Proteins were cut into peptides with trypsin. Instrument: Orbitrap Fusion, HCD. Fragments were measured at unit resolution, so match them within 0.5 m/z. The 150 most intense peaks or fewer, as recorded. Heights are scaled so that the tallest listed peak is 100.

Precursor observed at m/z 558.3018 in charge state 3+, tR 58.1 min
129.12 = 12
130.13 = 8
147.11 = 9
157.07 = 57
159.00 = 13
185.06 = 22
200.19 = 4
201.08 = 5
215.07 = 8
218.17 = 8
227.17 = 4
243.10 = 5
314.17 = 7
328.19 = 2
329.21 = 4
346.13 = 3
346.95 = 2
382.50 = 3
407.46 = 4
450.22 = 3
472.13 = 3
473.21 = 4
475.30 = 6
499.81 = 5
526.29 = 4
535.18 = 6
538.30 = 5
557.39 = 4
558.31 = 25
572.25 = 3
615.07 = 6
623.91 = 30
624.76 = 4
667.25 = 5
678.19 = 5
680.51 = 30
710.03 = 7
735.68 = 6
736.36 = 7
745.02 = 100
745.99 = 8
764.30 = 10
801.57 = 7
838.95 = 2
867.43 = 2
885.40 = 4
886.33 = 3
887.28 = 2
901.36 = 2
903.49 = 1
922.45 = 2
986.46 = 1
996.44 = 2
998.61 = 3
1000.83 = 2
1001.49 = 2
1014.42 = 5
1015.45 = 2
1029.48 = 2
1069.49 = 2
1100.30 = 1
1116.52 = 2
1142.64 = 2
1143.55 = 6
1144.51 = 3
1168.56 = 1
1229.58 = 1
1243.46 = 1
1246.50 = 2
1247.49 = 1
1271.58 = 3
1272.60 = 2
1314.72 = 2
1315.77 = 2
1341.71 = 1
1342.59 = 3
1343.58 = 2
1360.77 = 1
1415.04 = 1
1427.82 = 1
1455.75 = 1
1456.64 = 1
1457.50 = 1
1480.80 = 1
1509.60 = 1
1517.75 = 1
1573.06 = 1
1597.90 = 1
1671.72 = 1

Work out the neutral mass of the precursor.
Applying (m/z − 1.00728) × 3 yields 1671.884 Da.

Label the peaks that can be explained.
y1 (147.11) | y2 (218.17) | y3 (346.13) | y4 (475.30) | y10 2+ (623.91) | y12 2+ (745.02) | y13 2+ (801.57) | b2 (185.06) | b3 (314.17) | b12 (1455.75) | b13 2+ (764.30) | y1-H2O (129.12) | y2-H2O (200.19) | y2-NH3 (201.08) | y3-H2O (328.19) | y3-NH3 (329.21) | b9-H2O 2+ (526.29) | a2 (157.07) | y11 2+ or b6 (680.51) | b12 M+1 (1456.64)

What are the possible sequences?
ALELPRELFEEQAK (0.99)

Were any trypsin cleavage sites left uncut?
Missed sites: 1, after R6.

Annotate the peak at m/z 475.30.
The ion observed at m/z 475.30 is y4. It represents the last 4 residues (EQAK), charge 1+.

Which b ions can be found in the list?
b2, b3, b12 and b13.

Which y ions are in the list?
y1, y2, y3, y4, y10, y12 and y13.